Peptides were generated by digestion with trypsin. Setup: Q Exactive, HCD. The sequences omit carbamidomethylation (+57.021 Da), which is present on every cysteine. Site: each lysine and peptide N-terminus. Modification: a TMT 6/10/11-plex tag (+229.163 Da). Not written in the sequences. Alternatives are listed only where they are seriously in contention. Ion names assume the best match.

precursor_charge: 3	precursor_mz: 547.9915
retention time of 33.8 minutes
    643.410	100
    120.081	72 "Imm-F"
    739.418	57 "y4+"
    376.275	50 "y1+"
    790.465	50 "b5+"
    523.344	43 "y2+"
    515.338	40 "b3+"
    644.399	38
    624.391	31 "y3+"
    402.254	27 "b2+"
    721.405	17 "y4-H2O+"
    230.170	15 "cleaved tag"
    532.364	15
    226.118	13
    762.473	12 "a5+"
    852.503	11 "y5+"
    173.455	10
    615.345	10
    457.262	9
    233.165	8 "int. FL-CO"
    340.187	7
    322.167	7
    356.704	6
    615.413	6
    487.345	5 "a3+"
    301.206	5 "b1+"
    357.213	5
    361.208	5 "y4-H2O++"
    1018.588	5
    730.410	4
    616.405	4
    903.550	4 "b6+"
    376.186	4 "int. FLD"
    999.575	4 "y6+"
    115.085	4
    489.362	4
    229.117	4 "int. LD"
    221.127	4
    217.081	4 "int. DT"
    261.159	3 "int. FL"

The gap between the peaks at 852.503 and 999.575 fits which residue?
The spacing of 147.072 matches phenylalanine (F), whose residue mass is 147.068.

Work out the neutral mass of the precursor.
With 1.00728 as the proton mass, (m/z − 1.00728) × 3 = 1640.953 Da.

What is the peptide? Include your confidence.
ATLQFLDTFK, high, 99%

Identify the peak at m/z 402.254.
At m/z 402.254: b2+, corresponding to the first 2 residues (AT), charge 1+.

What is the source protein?
T-complex protein 1 subunit zeta 1 (CCT6A, Q9M888), residues 128 to 137; the same sequence is also encoded elsewhere (other genes: 1).